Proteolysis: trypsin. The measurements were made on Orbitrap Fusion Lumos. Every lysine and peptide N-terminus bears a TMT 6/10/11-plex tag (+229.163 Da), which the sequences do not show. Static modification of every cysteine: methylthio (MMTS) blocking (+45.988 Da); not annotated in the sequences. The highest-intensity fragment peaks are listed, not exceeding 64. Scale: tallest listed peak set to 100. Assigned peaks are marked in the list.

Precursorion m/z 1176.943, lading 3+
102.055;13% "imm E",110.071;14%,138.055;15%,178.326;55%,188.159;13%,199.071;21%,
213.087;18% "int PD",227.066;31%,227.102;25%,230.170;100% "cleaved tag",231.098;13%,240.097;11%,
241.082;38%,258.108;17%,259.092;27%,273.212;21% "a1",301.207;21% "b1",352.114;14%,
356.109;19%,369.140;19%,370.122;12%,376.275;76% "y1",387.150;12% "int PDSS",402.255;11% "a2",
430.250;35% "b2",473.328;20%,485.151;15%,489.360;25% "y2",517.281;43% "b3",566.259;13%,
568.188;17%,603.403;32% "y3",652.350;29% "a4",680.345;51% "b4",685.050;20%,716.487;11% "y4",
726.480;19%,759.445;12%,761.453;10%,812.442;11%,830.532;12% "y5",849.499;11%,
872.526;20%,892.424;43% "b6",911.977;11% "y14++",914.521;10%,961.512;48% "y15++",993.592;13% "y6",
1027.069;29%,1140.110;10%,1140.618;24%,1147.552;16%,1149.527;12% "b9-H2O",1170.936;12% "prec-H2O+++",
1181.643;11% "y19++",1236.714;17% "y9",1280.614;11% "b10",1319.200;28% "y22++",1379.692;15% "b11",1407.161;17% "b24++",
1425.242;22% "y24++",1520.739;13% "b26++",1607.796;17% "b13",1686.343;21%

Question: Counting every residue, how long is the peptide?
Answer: 28 residues in total.

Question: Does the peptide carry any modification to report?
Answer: No, there is none to report.

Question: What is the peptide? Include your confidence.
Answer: AESYPDSSTLVIDVAERDDSGVYNINLK
Certainty: secure

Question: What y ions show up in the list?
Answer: y1, y2, y3, y4, y5, y6, y9, y14, y15, y19, y22 and y24.